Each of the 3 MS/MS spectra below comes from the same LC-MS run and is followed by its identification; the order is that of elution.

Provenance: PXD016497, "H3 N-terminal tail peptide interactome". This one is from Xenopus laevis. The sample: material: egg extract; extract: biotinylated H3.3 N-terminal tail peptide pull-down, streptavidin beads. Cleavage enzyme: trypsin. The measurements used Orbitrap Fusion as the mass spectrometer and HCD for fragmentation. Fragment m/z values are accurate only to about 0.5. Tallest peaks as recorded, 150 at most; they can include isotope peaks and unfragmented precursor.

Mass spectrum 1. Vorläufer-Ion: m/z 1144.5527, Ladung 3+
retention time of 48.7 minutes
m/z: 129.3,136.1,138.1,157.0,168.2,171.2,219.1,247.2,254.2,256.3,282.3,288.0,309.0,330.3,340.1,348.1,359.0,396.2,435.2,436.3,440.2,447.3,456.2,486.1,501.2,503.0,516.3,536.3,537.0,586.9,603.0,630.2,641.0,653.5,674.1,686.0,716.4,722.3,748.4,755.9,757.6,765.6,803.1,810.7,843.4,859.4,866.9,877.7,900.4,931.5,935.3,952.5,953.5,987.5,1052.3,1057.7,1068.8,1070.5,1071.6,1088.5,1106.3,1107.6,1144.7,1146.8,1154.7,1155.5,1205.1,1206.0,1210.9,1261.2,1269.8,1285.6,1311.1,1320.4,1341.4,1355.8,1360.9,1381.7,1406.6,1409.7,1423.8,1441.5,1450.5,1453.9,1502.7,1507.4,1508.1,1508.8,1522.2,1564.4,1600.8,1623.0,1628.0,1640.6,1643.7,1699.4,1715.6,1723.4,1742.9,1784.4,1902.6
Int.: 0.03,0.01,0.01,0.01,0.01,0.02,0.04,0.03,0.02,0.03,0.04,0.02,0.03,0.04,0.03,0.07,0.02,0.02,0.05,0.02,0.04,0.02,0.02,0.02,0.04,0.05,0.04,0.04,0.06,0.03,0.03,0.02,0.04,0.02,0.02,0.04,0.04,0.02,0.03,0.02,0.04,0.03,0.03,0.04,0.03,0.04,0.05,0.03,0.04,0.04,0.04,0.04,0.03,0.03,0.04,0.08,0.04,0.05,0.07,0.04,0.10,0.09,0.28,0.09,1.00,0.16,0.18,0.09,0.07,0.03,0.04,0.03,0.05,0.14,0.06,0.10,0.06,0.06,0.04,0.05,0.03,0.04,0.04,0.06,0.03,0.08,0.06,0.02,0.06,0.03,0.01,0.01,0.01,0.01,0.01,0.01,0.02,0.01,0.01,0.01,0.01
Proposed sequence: VFTADSTATETPPSGTPQGETALTPEENREGIK
Chance of being right: 99%
Assignments:
716.4 → y6
1071.6 → y9
536.3 → y9(2+)
586.9 → y10(2+)
1285.6 → y11
935.3 → y17(2+)
1057.7 → y20(2+)
1106.3 → y21(2+)
1154.7 → y22(2+)
1205.1 → y23(2+)
1269.8 → y24(2+)
1320.4 → y25(2+)
1355.8 → y26(2+)
1507.4 → y29(2+)
247.2 → b2
348.1 → b3
722.3 → b7
516.3 → b5-H2O
1107.6 → b11-NH3
219.1 → a2

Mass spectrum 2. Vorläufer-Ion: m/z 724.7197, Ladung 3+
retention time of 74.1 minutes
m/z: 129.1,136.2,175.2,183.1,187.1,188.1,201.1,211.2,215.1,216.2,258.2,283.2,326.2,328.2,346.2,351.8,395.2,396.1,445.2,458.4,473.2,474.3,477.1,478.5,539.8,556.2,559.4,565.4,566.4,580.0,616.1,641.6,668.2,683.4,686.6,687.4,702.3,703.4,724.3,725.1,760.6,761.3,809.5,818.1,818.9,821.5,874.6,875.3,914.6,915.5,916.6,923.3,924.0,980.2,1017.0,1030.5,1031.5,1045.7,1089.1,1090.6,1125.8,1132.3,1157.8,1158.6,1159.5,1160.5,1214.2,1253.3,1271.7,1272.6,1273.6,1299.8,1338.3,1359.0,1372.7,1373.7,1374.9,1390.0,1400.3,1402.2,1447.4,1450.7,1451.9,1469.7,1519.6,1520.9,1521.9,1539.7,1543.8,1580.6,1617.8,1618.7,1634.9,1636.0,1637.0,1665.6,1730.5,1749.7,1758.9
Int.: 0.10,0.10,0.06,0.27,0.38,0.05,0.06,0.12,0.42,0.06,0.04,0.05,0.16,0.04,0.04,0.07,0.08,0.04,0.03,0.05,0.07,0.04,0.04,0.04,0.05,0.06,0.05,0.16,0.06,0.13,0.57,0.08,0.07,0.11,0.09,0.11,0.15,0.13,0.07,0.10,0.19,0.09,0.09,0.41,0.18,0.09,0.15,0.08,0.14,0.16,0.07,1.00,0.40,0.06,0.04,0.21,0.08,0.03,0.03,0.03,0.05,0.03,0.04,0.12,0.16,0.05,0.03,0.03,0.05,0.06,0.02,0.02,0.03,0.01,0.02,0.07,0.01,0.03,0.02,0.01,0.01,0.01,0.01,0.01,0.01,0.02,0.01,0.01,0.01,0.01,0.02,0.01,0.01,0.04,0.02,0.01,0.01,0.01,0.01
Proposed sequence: DVIPIDFTIKDNVHGLGYR
Chance of being right: 99%
Assignments:
175.2 → y1
395.2 → y3
565.4 → y5
283.2 → y5(2+)
702.3 → y6
351.8 → y6(2+)
915.5 → y8
1030.5 → y9
1158.6 → y10
580.0 → y10(2+)
1271.7 → y11
1372.7 → y12
760.6 → y13(2+)
1634.9 → y14
818.1 → y14(2+)
874.6 → y15(2+)
923.3 → y16(2+)
616.1 → y16(3+)
215.1 → b2
328.2 → b3
187.1 → a2
686.6 → b12(2+) or y18(3+)
136.2 → Imm-Y
566.4 → y5 M+1
916.6 → y8 M+1
1031.5 → y9 M+1

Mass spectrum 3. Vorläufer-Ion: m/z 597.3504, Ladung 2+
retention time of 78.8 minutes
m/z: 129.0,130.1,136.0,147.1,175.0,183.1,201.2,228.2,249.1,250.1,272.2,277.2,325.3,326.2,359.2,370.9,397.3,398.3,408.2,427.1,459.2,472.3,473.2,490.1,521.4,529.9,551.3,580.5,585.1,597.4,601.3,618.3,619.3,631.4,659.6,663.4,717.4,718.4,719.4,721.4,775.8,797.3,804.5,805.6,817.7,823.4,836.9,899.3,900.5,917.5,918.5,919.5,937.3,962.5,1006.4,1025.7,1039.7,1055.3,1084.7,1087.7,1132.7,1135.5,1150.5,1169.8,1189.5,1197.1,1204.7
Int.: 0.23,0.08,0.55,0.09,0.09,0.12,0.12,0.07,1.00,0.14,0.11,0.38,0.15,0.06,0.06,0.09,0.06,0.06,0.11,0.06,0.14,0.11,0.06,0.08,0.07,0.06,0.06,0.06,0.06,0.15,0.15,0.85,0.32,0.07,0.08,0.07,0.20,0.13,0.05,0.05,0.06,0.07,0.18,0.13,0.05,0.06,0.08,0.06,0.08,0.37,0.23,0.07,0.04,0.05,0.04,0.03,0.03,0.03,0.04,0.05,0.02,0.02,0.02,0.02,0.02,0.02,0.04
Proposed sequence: YILSVPLNFK
Chance of being right: 99%
Assignments:
147.1 → y1
408.2 → y3
521.4 → y4
618.3 → y5
717.4 → y6
359.2 → y6(2+)
804.5 → y7
917.5 → y8
277.2 → b2
129.0 → y1-H2O
601.3 → y5-NH3
249.1 → a2
459.2 → b4-H2O or y8(2+)
619.3 → y5 M+1
918.5 → y8 M+1